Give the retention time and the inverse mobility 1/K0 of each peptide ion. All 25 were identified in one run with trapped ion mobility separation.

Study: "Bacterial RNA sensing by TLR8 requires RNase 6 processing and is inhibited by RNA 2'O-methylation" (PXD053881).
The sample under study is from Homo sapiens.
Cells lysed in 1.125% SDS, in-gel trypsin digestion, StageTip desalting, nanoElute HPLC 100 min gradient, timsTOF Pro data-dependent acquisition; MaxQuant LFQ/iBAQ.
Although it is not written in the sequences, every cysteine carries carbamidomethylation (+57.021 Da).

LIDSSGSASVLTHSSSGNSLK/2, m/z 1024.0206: 36.9 min, 1/K0 1.305
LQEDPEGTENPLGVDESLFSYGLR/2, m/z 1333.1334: 86.7 min, 1/K0 1.310
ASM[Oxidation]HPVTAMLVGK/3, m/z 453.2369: 28.6 min, 1/K0 0.824
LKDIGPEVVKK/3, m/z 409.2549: 14.5 min, 1/K0 0.734
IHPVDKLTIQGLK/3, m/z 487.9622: 41.0 min, 1/K0 0.726
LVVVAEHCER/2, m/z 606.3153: 13.1 min, 1/K0 0.942
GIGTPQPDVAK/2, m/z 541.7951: 4.4 min, 1/K0 0.845
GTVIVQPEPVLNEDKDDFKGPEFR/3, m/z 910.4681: 64.9 min, 1/K0 1.017
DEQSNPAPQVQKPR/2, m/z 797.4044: 10.7 min, 1/K0 1.008
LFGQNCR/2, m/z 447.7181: 14.0 min, 1/K0 0.775
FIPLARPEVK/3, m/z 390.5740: 36.7 min, 1/K0 0.771
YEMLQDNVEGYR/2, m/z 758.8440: 47.6 min, 1/K0 0.996
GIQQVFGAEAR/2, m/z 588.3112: 43.4 min, 1/K0 0.879
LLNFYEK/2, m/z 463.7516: 43.9 min, 1/K0 0.817
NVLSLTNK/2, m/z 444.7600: 27.5 min, 1/K0 0.786
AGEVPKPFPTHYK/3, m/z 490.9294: 22.5 min, 1/K0 0.803
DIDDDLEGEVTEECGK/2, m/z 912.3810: 58.2 min, 1/K0 1.072
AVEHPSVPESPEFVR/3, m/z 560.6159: 42.3 min, 1/K0 0.849
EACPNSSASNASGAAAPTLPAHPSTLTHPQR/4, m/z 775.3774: 35.0 min, 1/K0 0.993
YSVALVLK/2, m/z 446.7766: 52.9 min, 1/K0 0.789
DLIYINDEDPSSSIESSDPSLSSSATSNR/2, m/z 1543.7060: 73.3 min, 1/K0 1.409
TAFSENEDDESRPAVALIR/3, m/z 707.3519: 50.8 min, 1/K0 0.908
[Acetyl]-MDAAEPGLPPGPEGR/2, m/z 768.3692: 62.5 min, 1/K0 1.005
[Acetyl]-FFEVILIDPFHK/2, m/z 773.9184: 95.3 min, 1/K0 1.065
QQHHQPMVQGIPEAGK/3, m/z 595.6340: 16.7 min, 1/K0 0.830